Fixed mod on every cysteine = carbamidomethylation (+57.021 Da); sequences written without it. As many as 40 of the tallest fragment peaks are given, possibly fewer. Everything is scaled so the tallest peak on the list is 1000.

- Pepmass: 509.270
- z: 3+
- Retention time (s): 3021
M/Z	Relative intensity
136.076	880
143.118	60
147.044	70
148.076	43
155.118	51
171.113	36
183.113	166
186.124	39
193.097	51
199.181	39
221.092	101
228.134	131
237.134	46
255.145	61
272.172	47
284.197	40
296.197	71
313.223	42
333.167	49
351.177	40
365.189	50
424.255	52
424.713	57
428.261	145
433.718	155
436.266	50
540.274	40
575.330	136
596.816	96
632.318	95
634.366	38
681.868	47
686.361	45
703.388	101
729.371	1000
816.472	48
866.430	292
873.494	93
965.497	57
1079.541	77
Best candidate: YGILNVHPSCLPR
Confidence: secure
Could also be: -
Calculated mass: 1524.7871 Da
Share of listed intensity explained: 73%
Bonds covered: 9 of 12
Protein: Methionyl-tRNA formyltransferase, mitochondrial (MTFMT, Q96DP5)
Position in protein: 140-152
Organism: Homo sapiens
Neutral mass: 1524.788 Da
Stretches of unproven order: S9-L11, P12-R13
What each peak is: 136.076 immonium Y | 143.118 internal GI-28 | 171.113 internal GI | 193.097 a2 | 221.092 b2 | 228.134 internal LN | 237.134 internal VH | 255.145 y2-17 | 272.172 y2 | 284.197 internal GIL | 351.177 internal NVH | 365.189 y6^2 | 424.713 y7-18^2 | 433.718 y7^2 | 540.274 y9^2 | 596.816 y10^2 | 632.318 y5 | 681.868 y12^2 | 729.371 y6 | 866.430 y7 | 965.497 y8 | 1079.541 y9

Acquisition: The sample analysed here came from Homo sapiens. Experimental condition: clinical group: histologically normal; time: adult; material: CD4+ T cells; extract: basic reversed-phase peptide fractionation; method: basic reversed-phase fractionation, LTQ Orbitrap Elite; fraction: 13. The fragments were produced by HCD.